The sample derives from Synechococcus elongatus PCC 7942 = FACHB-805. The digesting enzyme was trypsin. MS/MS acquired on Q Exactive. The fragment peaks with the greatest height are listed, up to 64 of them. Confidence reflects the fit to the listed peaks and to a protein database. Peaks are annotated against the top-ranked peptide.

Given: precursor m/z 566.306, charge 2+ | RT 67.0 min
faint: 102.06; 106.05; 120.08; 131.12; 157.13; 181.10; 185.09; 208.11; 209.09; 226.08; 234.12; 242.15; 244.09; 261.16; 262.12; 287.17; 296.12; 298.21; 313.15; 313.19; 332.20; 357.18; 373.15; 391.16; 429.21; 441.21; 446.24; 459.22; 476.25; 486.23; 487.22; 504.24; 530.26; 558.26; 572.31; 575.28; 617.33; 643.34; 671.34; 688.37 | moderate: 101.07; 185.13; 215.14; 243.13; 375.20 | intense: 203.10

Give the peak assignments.
* 106.05 = y1
* 203.10 = y2
* 243.13 = b2
* 357.18 = b3
* 504.24 = b4
* 617.33 = b5
* 688.37 = b6
* 185.09 = y2-18
* 313.15 = y3-18
* 486.23 = b4-18
* 487.22 = b4-17
* 671.34 = b6-17
* 215.14 = a2
* 476.25 = a4
* 157.13 = internal-LA-28
* 185.13 = internal-LA
* 226.08 = internal-EN-18
* 234.12 = internal-NF-28
* 242.15 = internal-LQ
* 244.09 = internal-EN
* 261.16 = internal-FL
* 262.12 = internal-NF
* 298.21 = internal-LAL
* 313.19 = internal-ALQ
* 332.20 = internal-FLA
* 373.15 = internal-ENF-18
* 375.20 = internal-NFL
* 391.16 = internal-ENF
* 446.24 = internal-NFLA
* 101.07 = immonium Q
* 102.06 = immonium E
* 120.08 = immonium F

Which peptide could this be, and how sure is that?
LENFLALQPS
Confidence in the match: 0.99

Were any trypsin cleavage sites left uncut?
No missed sites.